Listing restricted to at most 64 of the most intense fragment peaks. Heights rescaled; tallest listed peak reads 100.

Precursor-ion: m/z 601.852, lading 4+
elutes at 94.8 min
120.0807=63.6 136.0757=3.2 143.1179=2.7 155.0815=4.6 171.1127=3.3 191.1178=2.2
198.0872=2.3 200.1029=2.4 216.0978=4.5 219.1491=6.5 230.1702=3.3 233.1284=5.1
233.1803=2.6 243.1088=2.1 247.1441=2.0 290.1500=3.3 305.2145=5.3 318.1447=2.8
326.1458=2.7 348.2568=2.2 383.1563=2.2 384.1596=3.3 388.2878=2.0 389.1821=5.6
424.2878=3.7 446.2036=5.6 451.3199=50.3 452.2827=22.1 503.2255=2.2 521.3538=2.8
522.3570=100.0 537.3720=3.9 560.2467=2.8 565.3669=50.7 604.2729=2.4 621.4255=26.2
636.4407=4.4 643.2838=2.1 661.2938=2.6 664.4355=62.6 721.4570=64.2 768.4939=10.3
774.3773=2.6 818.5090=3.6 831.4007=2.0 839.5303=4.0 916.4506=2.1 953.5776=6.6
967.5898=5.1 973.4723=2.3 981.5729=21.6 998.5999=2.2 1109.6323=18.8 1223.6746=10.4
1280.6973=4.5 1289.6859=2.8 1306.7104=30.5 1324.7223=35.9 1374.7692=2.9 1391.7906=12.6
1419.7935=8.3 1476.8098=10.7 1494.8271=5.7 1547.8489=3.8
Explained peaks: y(1) +K(tmtpro) 451.3199, y(2) +A 522.3570, y(3) +V 621.4255, y(4) +F 768.4939, y(5) +A 839.5303, y(7) +GA 967.5898, b(1) +(tmtpro)-F 452.2827, b(2) +L 565.3669, b(3) +V 664.4355, b(4) +G 721.4570, b(5) +P 818.5090, b(6) +Y 981.5729, b(7) +Q 1109.6323, b(8) +N 1223.6746, b(9) +T 1324.7223, b(11) +IG 1494.8271, b(9)-H2O 1306.7104, b(10)-H2O 1419.7935, b(11)-H2O 1476.8098, b(12)-H2O 1547.8489, a(1) 424.2878, a(2) 537.3720, a(3) 636.4407, a(6) 953.5776, internal IG-CO 143.1179, internal GP 155.0815, internal IG 171.1127, internal NT-H2O 198.0872, internal GAA 200.1029, internal NT 216.0978, internal FV-CO 219.1491, internal QN 243.1088, internal FV 247.1441, internal AAF 290.1500, internal GPY 318.1447, internal PYQ 389.1821, internal GPYQ 446.2036, internal PYQN 503.2255, internal PYQNT 604.2729, Imm-F 120.0807, Imm-Y 136.0757, tag ion 305.2145
Suggested sequence: (tmtpro)-FLVGPYQNTIGAAFVAK(tmtpro) (prob. 99%)
PTMs: a TMTpro tag on the N-terminus and a TMTpro tag on K17
Calculated mass: 2403.3811 Da
Backbone bonds with an ion: 16 of 16
Organism: Rattus norvegicus
Observed mass: 2403.379 Da
Residues the ladder does not order: none

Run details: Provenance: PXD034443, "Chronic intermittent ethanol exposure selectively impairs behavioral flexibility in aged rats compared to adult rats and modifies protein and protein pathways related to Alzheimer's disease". The sample was taken from Rattus norvegicus. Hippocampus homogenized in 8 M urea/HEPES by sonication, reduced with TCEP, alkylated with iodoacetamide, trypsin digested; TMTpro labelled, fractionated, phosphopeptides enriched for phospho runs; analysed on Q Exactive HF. The enzyme used for digestion was trypsin. Measured on Q Exactive HF.